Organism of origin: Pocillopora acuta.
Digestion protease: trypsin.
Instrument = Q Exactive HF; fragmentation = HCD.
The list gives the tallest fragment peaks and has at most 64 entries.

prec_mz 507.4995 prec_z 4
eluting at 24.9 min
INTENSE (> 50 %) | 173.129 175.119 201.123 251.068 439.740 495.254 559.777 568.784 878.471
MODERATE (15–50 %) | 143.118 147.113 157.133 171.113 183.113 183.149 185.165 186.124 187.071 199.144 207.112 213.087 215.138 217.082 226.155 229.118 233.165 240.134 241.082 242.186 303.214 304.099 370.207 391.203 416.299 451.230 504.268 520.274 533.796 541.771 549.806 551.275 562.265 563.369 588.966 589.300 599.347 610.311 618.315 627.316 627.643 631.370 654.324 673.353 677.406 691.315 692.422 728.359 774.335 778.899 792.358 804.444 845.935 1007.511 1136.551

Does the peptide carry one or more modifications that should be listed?
Yes, it has oxidation on M4.

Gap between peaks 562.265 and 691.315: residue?
The spacing comes out at 129.050. That corresponds to glutamate (E), residue mass 129.043.

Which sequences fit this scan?
KGTM[Oxidation]QETVEEGEEFLKR - secure, 99%

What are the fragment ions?
175.119: y1; 303.214: y2; 416.299: y3; 563.369: y4; 692.422: y5; 878.471: y7; 439.740: y7^2; 1007.511: y8; 504.268: y8^2; 1136.551: y9; 568.784: y9^2; 618.315: y10^2; 186.124: b2; 562.265: b5; 691.315: b6; 792.358: b7; 495.254: y8-H2O^2; 559.777: y9-H2O^2; 370.207: b4-CH4SO; 728.359: b7-CH4SO; 774.335: b7-H2O

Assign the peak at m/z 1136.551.
That peak, m/z 1136.551, is y9: the last 9 residues (EEGEEFLKR), charge 1+.

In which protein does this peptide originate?
Uncharacterized protein (pdam_00011881, A0A3M6V046, Pocillopora damicornis), residues 186 to 202.